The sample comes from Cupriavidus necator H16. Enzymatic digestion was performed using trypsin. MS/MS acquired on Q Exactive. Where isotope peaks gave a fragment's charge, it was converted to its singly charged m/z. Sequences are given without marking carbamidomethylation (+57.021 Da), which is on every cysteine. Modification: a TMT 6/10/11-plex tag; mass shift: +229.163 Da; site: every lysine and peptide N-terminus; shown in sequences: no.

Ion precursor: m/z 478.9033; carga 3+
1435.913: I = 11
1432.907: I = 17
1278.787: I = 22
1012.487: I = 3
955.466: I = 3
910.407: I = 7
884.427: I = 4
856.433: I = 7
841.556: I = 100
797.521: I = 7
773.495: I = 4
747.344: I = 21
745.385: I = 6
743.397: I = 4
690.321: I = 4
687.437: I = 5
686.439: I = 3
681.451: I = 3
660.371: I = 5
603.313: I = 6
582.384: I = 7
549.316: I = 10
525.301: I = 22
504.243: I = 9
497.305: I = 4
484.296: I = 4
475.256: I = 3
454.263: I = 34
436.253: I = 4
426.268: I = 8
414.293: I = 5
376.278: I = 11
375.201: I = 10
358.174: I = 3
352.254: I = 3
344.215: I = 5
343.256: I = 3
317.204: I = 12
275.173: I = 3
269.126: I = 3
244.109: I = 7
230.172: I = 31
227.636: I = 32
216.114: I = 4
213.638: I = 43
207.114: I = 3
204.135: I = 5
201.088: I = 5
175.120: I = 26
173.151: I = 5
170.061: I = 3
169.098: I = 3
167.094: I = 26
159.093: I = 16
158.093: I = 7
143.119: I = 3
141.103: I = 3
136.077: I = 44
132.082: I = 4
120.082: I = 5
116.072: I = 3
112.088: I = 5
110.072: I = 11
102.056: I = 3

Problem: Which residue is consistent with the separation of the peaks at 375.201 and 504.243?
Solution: Gap: 129.042 | Match: glutamate (E) | Residue mass: 129.043

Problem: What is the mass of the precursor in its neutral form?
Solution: By the relation M = (m/z − 1.00728) × 3, M is 1433.688 Da.

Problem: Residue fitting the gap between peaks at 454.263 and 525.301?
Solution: That is a gap of 71.038, so it matches alanine (A) (residue mass 71.037).

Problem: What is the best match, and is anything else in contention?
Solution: SHAYGWEAER - 0.99

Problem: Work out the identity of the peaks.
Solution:
E immonium 102.056
H immonium 110.072
R-NH3 immonium 112.088
Y immonium 136.077
y1-NH3 158.093
W immonium 159.093
y1 175.120
internal EA 201.088
b2(2+) 227.636
cleaved tag 230.172
y4-NH3(2+) 244.109
b1 317.204
y3-NH3 358.174
y3 375.201
a2 426.268
b2-H2O 436.253
b2 454.263
a3 497.305
y4 504.243
b3 525.301
y5 690.321
b5 745.385
y6 747.344
y7 910.407

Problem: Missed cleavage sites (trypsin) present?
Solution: There are none.

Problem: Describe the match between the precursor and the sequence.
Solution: By calculation the m/z is 478.9036, which means an error of -0.7 ppm.

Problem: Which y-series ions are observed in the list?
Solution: y1, y3, y4, y5, y6 and y7.

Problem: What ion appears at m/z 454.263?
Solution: Assignment for m/z 454.263: b2, i.e. the first 2 residues (SH), charge 1+.